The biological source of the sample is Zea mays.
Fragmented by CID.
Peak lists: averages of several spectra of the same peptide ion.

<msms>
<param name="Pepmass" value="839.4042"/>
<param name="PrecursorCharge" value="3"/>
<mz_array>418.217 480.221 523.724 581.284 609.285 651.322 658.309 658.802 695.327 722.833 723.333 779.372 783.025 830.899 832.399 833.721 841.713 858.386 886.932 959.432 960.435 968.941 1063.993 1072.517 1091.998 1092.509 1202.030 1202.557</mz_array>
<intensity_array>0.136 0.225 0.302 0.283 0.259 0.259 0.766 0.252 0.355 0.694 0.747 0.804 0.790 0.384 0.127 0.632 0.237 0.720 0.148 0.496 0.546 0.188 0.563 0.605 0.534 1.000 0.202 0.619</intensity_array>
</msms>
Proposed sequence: LGYGPEESHFVVELTYNYGVDK 90%
Mods: none; Matched intensity: 70%
Peak labels:
y4 418.217
y5 +Y 581.284
y6 +N 695.327
y7 +Y 858.386
y8 +T 959.432
y8++ 480.221
y9 +L 1072.517
y19++ 1091.998
y21++ +GY 1202.030
b12++ 658.309
b13++ +E 722.833
b14++ +L 779.372
precursor-NH3+++ 833.721
b12++ iso1 658.802
b13++ iso1 723.333
y8 iso1 960.435
y19++ iso1 1092.509